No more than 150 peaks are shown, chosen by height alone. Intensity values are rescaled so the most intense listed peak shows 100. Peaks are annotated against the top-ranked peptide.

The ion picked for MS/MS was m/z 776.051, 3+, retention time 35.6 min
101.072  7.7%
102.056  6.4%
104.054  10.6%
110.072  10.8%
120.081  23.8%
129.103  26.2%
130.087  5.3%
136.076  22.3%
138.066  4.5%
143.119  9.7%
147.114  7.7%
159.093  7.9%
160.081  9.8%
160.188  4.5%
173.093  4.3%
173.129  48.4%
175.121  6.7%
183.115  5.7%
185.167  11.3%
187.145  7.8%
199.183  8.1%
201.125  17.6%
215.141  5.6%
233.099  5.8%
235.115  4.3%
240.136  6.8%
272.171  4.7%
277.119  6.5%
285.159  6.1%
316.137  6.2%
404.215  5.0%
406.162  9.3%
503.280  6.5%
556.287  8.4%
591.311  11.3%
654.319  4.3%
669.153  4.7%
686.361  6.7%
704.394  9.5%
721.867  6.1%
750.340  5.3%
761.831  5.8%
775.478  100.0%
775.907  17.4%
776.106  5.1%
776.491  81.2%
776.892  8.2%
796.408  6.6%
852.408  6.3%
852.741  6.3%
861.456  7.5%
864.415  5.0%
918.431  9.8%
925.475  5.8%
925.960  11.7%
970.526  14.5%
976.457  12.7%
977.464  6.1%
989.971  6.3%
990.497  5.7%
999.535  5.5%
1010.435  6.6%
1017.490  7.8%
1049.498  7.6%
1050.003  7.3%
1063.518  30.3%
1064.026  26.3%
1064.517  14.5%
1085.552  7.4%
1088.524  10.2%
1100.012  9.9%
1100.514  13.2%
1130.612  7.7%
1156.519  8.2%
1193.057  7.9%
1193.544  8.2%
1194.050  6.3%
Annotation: y(1) = 147.114, y(3) = 404.215, y(4) = 503.280, y(8) = 970.526, y(9) = 1085.552, y(12)^2 = 686.361, y(13)^2 = 721.867, y(16)^2 = 925.475, y(17)^2 = 989.971, y(18)^2 = 1063.518, b(2) = 201.125, y(1)-H2O = 129.103, y(1)-NH3 = 130.087, y(15)-NH3^2 = 852.408, b(2)-H2O = 183.115, b(18)-NH3^2 = 1017.490, a(2) = 173.129, int(FEE) = 406.162, imm. Q = 101.072, imm. E = 102.056, imm. M = 104.054, imm. F = 120.081, y(18)^2 13C = 1064.026
Top hit: TVFEEMFATGKDPEQIVQEK
Confidence: 90%
Modified residues: none
Elemental formula: C103H160N24O35S
Intensity explained: 33%
Bond coverage: 10 of 19
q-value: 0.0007

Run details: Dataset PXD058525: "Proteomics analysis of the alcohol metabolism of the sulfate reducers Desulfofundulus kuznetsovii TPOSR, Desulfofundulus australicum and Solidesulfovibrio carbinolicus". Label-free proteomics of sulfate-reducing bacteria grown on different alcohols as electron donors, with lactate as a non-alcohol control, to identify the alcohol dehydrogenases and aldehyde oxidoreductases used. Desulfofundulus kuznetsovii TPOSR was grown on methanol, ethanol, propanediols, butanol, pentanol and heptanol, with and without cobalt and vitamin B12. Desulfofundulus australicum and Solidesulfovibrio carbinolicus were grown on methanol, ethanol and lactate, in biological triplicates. Sample details: material: cells; genotype: wild type; treatment: electron donor: methanol; dose: 20 mM; medium: sulfate basal medium with cobalt and vitamin B12; time: mid-exponential phase. The digesting enzyme was trypsin. The measurements used Orbitrap Exploris 480 as the mass spectrometer and HCD for fragmentation.